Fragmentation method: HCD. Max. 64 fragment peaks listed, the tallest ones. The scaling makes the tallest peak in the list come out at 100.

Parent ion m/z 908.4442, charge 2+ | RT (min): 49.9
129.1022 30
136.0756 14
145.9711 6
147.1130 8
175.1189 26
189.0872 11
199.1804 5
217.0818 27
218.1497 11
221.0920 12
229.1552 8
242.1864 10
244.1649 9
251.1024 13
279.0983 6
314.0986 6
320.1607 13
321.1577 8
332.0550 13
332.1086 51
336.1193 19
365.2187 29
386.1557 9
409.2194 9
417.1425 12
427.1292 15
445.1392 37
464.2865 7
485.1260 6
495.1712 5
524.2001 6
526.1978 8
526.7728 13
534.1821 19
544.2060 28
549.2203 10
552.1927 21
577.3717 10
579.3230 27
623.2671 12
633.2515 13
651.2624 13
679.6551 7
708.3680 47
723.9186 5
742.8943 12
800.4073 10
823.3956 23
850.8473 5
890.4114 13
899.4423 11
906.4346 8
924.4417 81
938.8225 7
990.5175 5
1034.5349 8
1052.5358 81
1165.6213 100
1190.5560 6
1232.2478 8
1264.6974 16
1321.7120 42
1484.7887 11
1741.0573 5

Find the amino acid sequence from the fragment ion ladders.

Converting the precursor at m/z 908.4442 (2+) to neutral mass gives 1814.874 Da.

y-ion series, C-terminus onward, starting at 19.018 (water plus a proton):
y1 175.1189: +156.1011 = R
y3 409.2194: +234.1005 = a gap (could be A + Y, or F + S, or H + P, in either order)
y5 579.3230: +170.1036 = a gap (could be A + V, or G + L/I, in either order)
y6 708.3680: +129.0450 = E
y7 823.3956: +115.0276 = D
y8 924.4417: +101.0461 = T
y9 1052.5358: +128.0941 = K
y10 1165.6213: +113.0855 = L/I
y11 1264.6974: +99.0761 = V
y12 1321.7120: +57.0146 = G
Taking the last y ion from MH+ leaves 494.17 = a gap that this step does not resolve

b series, N-terminal end first, starting from the mass of a proton (1.007):
b2 217.0818: +216.0745 = a gap (could be D + T, or E + S, in either order)
b3 332.1086: +115.0268 = D
b4 495.1712: +163.0626 = Y
b5 552.1927: +57.0215 = G
b6 651.2624: +99.0697 = V

Putting the steps together: <gap 216.0745>DYGVLKTDE<gap 170.1036><gap 234.1005>R. This is not a full sequence. L is written for L/I.

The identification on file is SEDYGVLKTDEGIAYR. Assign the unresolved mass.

SE weighs 216.075, for the gap of 216.0745.
GI weighs 170.106, for the gap of 170.1036.
AY weighs 234.100, for the gap of 234.1005.
Peptide mass: 1814.869 Da (calculated).

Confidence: almost certain
Fragment matches:
1165.6213  y10
1052.5358  y9
924.4417  y8
332.1086  b3
708.3680  y6
1321.7120  y12
217.0818  b2
579.3230  y5
175.1189  y1
823.3956  y7
552.1927  b5
534.1821  b5-H2O
336.1193  int(DYG)
1264.6974  y11
136.0756  immonium Y
633.2515  b6-H2O
251.1024  int(DY-CO)
651.2624  b6
320.1607  int(YGV)
526.7728  y9^2
221.0920  int(YG)
623.2671  a6
742.8943  y13^2
189.0872  a2
899.4423  p-H2O^2
800.4073  y14^2
242.1864  int(LK)
409.2194  y3
906.4346  y8-H2O
1034.5349  y9-H2O
321.1577  y2-NH3
524.2001  a5
314.0986  b3-H2O
279.0983  int(DY)
495.1712  b4